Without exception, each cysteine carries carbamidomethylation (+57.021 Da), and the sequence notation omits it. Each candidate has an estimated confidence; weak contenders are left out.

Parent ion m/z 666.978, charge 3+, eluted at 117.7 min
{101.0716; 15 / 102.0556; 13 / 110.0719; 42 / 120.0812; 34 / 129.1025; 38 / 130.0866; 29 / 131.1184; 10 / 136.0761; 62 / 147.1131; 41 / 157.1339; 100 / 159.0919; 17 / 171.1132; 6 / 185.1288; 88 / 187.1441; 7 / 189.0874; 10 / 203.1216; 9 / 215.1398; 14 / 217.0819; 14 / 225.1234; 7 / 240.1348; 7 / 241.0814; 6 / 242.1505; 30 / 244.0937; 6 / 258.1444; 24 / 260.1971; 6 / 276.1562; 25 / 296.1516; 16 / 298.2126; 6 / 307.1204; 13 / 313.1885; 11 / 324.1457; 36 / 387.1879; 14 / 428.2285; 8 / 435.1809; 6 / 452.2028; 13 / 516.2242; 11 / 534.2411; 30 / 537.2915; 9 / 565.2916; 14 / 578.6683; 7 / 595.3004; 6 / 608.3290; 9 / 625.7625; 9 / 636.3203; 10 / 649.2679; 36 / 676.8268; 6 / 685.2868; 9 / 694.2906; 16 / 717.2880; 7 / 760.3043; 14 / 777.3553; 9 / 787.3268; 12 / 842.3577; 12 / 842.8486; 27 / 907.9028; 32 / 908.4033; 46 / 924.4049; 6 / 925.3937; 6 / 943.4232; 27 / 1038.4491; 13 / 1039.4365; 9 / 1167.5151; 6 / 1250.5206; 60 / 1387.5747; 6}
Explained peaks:
ion	m/z
y1 +K	147.11
y2 +E	276.16
y4 +EE	534.24
y5 +N(deam)	649.27
y10	1250.52
y10++	625.76
y11 +H	1387.57
y11++	694.29
y12++ +W	787.33
y14++ +LQ	907.90
y15++ +A	943.42
b2 +LA	185.13
b3 +L	298.21
y1-H2O	129.10
y1-NH3	130.09
y2-H2O	258.14
y3-H2O	387.19
y6-NH3	760.30
y11-H2O++	685.29
y13-H2O++	842.36
y13-NH3++	842.85
a2	157.13
internal LQ	242.15
internal QN(deam)	244.09
internal WH-CO	296.15
internal ALQ	313.19
internal WH	324.15
internal LQW	428.23
internal QWH	452.20
internal LQWH	565.29
internal PDNFQN(deam)	717.29
Q immonium	101.07
E immonium	102.06
H immonium	110.07
F immonium	120.08
W immonium	159.09
y14++ isotope	908.40
Leading candidate: LALQWHPDNFQN(deam)EEEK, 99%
PTMs: deamidation on N12; Share of listed intensity explained: 77%; Protein: DnaJ homolog subfamily C member 3 (DNAJC3, Q13217); Protein positions: 417-432; Species: Homo sapiens; Precursor neutral mass: 1997.912 Da; Stretches of unproven order: P7-Q11

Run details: Species: Homo sapiens. Sample details: method: Q Exactive, LC-MS/MS. The proteins underwent trypsin digestion. Which fragmentation method? HCD.